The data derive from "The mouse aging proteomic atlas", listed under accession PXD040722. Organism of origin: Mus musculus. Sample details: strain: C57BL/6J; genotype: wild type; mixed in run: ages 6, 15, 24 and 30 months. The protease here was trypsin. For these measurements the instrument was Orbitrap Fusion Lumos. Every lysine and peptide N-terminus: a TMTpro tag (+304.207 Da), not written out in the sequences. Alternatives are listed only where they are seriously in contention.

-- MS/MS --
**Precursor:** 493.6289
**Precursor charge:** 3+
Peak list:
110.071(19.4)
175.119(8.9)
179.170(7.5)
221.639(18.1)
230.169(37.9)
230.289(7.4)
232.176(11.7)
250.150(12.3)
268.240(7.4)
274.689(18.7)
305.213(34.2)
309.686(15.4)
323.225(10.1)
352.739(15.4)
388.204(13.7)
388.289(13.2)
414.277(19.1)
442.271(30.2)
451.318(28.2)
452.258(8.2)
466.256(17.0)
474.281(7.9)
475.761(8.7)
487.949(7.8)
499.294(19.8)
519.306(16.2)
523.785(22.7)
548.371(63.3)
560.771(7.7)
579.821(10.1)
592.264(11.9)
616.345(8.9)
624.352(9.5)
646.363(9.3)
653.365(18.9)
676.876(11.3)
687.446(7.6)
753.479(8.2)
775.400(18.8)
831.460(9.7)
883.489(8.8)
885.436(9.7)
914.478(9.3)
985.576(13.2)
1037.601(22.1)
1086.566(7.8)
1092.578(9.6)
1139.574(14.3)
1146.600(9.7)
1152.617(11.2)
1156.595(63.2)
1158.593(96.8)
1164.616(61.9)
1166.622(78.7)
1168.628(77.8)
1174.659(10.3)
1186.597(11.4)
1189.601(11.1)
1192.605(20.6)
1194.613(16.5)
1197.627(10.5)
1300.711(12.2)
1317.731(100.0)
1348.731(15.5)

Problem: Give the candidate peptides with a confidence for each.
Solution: HGFERPK
Conf.: confident

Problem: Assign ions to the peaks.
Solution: immonium H (110.071), b1++ (221.639), b2++ (250.150), y2++ (274.689), whole tag (305.213), y3++ (352.739), b4++ (388.204), a1 (414.277), b1 (442.271), y1 (451.318), b5++ (466.256), parent-NH3+++ (487.949), b2 (499.294), y6++ (519.306), y2 (548.371), b3 (646.363), y3-NH3 (687.446), b4 (775.400), b5-NH3 (914.478), y6 (1037.601)

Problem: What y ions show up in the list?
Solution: y1, y2, y3 and y6.

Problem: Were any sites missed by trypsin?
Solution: Missed sites: 0.

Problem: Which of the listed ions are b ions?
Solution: b1, b2, b3, b4 and b5.